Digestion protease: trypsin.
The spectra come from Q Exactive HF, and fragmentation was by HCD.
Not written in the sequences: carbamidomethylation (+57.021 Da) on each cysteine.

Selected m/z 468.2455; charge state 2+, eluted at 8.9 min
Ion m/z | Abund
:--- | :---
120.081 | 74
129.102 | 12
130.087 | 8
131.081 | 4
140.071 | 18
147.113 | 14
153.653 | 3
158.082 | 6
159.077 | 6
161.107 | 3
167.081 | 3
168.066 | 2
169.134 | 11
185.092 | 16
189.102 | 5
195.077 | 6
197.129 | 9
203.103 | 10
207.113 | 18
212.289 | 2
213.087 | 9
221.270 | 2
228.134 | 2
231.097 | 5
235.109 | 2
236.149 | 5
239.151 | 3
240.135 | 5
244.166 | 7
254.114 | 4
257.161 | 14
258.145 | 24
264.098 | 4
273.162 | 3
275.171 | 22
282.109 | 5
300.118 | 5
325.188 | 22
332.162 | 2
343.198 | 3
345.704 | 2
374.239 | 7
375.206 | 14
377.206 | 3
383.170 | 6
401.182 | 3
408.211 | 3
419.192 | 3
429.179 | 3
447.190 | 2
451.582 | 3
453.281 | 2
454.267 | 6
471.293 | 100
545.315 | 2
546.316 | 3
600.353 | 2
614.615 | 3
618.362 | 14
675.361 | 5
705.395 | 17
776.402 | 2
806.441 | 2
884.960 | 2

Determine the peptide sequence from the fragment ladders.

The precursor sits at m/z 468.2455 with charge 2+, so the neutral mass is 934.476 Da.

Reading from the C-terminal end, the y series starts at water plus a proton (19.018):
y1 147.113: +128.095 = K
y2 275.171: +128.058 = Q
y3 374.239: +99.068 = V
y4 471.293: +97.054 = P
y5 618.362: +147.069 = F
y6 705.395: +87.033 = S
y7 806.441: +101.046 = T
Last y -> MH+ (whole peptide): 129.04 = E

Assigned peptide ETSFPVQK, theoretical mass 934.476 Da.

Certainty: 0.99
Interpreted peaks:
- 120.08: imm(F)
- 129.10: y1-H2O
- 130.09: y1-NH3
- 147.11: y1
- 169.13: PV-CO internal
- 197.13: PV internal
- 203.10: a2
- 207.11: SF-CO internal
- 213.09: b2-H2O
- 228.13: VQ internal
- 231.10: b2
- 235.11: SF internal
- 236.15: y4 2+
- 257.16: y2-H2O
- 258.15: y2-NH3
- 275.17: y2
- 300.12: b3-H2O
- 325.19: PVQ internal
- 332.16: SFP internal
- 374.24: y3
- 447.19: b4-H2O
- 453.28: y4-H2O
- 454.27: y4-NH3
- 471.29: y4
- 618.36: y5
- 705.40: y6
- 806.44: y7